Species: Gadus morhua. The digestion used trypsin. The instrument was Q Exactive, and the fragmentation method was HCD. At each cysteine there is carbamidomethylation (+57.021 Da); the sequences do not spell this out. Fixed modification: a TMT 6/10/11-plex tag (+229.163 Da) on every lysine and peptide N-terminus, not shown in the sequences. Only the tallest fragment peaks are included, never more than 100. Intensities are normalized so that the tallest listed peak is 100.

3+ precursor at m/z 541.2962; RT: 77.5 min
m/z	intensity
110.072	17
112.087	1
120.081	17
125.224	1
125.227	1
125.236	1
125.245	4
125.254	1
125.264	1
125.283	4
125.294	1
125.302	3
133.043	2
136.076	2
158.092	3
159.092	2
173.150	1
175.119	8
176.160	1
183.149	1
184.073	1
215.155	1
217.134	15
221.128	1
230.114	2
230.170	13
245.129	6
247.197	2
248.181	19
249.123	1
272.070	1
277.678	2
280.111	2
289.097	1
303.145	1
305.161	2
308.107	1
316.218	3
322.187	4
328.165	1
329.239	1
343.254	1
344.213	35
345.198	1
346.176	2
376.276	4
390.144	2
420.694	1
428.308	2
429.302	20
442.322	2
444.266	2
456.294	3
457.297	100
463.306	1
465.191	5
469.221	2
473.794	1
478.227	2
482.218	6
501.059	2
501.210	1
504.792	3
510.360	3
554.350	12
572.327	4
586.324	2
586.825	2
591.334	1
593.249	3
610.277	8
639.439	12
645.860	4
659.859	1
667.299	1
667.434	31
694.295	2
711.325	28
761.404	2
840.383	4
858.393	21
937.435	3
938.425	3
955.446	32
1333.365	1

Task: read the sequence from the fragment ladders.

The precursor ion (m/z 541.2962, charge 3+) has a neutral mass of 1620.867 Da.

Reading the y ions from the C-terminus, with water plus a proton (19.018) as the start:
y1 175.119: +156.101 = R
y2 322.187: +147.068 = F
y3 482.218: +160.031 = C(+57.02)
y4 610.277: +128.059 = Q
y5 711.325: +101.048 = T
y6 858.393: +147.068 = F
y7 955.446: +97.053 = P
Intact peptide (MH+) less the final y ion: 666.43 = a gap, left open

b ions: N-terminus first, starting mass one proton (1.007):
b1 344.213: +343.206 = N with the terminal +229.16
b2 457.297: +113.084 = L/I
b3 554.350: +97.053 = P
b4 667.434: +113.084 = L/I

The peptide in the match is NLPLPFTQCFR, at 1620.865 Da by calculation. Note that the steps do not separate L from I.

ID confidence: near certain
Marked peaks: 457.30 b2+, 344.21 b1+, 955.45 y7+, 667.43 b4+, 711.33 y5+, 858.39 y6+, 429.30 a2+, 120.08 immonium F, 217.13 internal-PF-CO, 230.17 tag ion, 554.35 b3+, 639.44 a4+, 175.12 y1+, 610.28 y4+, 245.13 internal-PF, 482.22 y3+, 465.19 y3-NH3+, 840.38 y6-H2O+, 322.19 y2+, 316.22 a1+, 937.44 y7-H2O+, 158.09 y1-NH3+, 593.25 y4-NH3+, 938.43 y7-NH3+, 280.11 internal-CF-CO, 346.18 internal-PFT, 230.11 internal-TQ, 305.16 y2-NH3+, 469.22 y7-H2O++, 478.23 y7++, 390.14 internal-TQC, 133.04 immonium C(cam), 694.30 y5-NH3+, 308.11 internal-CF, 328.17 internal-PFT-H2O, 289.10 internal-QC, 249.12 internal-FT, 112.09 immonium R-NH3, 221.13 internal-FT-CO, 420.69 y6-H2O++